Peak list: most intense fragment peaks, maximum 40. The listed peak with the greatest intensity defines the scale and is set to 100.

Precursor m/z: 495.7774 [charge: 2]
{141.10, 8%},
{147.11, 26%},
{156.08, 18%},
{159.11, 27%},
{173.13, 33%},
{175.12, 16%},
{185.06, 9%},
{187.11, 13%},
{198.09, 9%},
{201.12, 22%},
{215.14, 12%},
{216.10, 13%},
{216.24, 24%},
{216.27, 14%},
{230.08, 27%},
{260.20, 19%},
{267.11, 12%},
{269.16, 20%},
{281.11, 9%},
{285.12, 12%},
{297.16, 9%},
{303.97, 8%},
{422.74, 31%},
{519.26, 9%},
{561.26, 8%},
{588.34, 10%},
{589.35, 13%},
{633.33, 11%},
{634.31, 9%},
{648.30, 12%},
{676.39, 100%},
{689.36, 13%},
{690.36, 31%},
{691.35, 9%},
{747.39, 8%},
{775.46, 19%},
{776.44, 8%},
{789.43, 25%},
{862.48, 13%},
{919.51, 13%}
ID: AGSVSESILK
Confidence: confident
Next best: n/a
Modifications: none; Explained intensity: 38%; Precursor neutral mass: 989.540 Da; Order taken from the database: E6-I8
Fragment ions: [(676.39, "y6"), (422.74, "y8-H2O^2"), (147.11, "y1"), (775.46, "y7"), (260.20, "y2"), (589.35, "y5"), (216.10, "b3"), (862.48, "y8"), (919.51, "y9"), (198.09, "b3-H2O"), (297.16, "b4-H2O")]

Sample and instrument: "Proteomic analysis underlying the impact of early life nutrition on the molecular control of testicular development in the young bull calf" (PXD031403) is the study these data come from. The sample material stems from Bos taurus. Sample details: material: testes parenchyma. The enzyme used for digestion was trypsin. Instrument: Q Exactive (fragmentation by HCD).